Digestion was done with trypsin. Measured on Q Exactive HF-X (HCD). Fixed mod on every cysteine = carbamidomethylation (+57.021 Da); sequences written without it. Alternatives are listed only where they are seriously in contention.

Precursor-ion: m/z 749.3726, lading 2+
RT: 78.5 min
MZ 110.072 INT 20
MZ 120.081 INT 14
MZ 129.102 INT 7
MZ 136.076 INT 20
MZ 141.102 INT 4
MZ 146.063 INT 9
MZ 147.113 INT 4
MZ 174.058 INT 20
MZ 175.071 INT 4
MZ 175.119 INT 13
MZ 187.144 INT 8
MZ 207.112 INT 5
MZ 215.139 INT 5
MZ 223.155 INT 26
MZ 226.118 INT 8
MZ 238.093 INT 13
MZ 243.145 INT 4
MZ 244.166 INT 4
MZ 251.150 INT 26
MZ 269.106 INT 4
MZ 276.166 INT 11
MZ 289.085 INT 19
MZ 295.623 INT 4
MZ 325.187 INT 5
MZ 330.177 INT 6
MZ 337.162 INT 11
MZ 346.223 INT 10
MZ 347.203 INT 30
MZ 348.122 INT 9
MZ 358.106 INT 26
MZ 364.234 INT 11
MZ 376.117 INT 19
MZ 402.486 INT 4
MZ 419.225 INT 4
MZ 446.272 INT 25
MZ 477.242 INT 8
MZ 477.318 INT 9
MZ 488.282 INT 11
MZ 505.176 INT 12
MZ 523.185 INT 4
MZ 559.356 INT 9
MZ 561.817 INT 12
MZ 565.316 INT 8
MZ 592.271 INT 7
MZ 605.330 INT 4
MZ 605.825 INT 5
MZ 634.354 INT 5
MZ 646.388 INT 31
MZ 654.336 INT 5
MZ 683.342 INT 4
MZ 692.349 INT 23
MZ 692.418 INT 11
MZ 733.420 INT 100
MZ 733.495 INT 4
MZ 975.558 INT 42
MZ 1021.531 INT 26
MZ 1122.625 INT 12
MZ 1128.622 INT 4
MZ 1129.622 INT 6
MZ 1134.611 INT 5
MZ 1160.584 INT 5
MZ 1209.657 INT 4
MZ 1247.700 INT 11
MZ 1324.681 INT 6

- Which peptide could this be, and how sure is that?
    (+42.01)-MDSFK(+114.04)SSIVATR, confident, 99%

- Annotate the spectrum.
  120.081 (immonium F), 146.063 (a1), 174.058 (b1), 175.071 (int SS), 175.119 (y1), 276.166 (y2), 289.085 (b2), 330.177 (y3-NH3), 347.203 (y3), 348.122 (a3), 358.106 (b3-H2O), 376.117 (b3), 446.272 (y4), 477.242 (int SFK(+114.04)), 488.282 (y8++), 505.176 (b4-H2O), 523.185 (b4), 559.356 (y5), 561.817 (y9++), 592.271 (int DSFK(+114.04)), 605.330 (y10++), 646.388 (y6), 654.336 (y11-NH3++), 733.420 (y7), 975.558 (y8), 1122.625 (y9), 1209.657 (y10), 1324.681 (y11)
Looks chimeric with: HILLPASSFISNAK/2 at m/z 749.43, with 147.113 (y1), 251.150 (b2), 364.234 (b3), 419.225 (y4), 477.318 (b4), 1021.531 (y10), 1134.611 (y11), 1247.700 (y12)